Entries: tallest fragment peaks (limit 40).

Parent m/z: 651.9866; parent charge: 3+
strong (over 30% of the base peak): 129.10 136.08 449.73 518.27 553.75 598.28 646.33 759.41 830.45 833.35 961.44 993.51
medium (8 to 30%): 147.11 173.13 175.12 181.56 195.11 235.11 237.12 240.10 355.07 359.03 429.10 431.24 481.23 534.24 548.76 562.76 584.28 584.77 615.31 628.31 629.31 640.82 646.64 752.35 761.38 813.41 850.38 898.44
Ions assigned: 175.12 = y1 +R, 431.24 = y3 +QQ, 518.27 = y4 +S, 646.33 = y5 +Q, 759.41 = y6 +L, 830.45 = y7 +A, 993.51 = y8 +Y, 615.31 = b5, 833.35 = b7 +CD, 961.44 = b8 +K, 562.76 = b9²⁺ +Y, 598.28 = b10²⁺ +A, 628.31 = y5-H2O, 629.31 = y5-NH3, 813.41 = y7-NH3, 553.75 = b9-H2O²⁺, 173.13 = a2, 235.11 = internal YA, 136.08 = immonium Y
Suggested sequence: ISREECDKYALQSQQR - confident, 99%
Chemical formula: C80H132N26O29S | Calculated mass: 1952.9374 Da | Precursor mass error: +0.3 ppm | Order not shown by the fragments: I1-E5, C6-D7

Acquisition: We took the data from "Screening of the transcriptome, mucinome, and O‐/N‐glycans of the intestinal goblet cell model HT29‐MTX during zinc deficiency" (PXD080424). The sample was prepared from Homo sapiens. Proteolytic enzyme: trypsin. Mass spectrometer Orbitrap Eclipse, fragmentation HCD.